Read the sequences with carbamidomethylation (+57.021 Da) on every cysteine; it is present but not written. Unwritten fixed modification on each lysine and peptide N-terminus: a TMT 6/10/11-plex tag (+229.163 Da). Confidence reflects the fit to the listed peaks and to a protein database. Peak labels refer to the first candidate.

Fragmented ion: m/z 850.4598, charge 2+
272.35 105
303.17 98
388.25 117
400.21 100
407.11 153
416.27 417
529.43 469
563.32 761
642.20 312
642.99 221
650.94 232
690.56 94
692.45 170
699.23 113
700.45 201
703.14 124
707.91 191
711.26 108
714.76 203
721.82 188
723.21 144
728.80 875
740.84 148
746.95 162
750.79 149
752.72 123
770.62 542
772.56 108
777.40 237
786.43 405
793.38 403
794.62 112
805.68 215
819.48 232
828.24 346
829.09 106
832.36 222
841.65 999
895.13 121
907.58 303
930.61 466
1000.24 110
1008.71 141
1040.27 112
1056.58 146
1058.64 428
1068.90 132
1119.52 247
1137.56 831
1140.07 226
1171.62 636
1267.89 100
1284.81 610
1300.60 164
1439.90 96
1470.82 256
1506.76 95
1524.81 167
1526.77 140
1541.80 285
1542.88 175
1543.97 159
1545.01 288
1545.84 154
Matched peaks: 400.21 -> y3 +RPQ, 563.32 -> y4 +Y, 692.45 -> y5 +E, 793.38 -> y6 +T, 930.61 -> y7 +H, 1058.64 -> y8 +Q, 1171.62 -> y9 +L, 1284.81 -> y10 +L, 416.27 -> b1 +W, 529.43 -> b2 +L, 770.62 -> b4 +LQ, 907.58 -> b5 +H, 1008.71 -> b6 +T, 1137.56 -> b7 +E, 1300.60 -> b8 +Y, 650.94 -> b8++, 1119.52 -> b7-H2O, 1439.90 -> b9-NH3, 388.25 -> a1, 841.65 -> precursor-H2O++
ID: WLLQHTEYRPQ (0.99)
Error: +0.3 ppm | Explained intensity: 49% | Bond coverage: 8 of 10 | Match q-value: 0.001 | Precursor neutral mass: 1698.905 Da | Peptide ends: one end was not made by the enzyme

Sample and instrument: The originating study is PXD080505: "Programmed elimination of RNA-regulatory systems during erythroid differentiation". Species listed for the study: Homo sapiens and Mus musculus. Proteolytic enzyme: trypsin. Precursor fragmentation: CID. Low-resolution MS/MS; allow 0.5 m/z on fragment masses.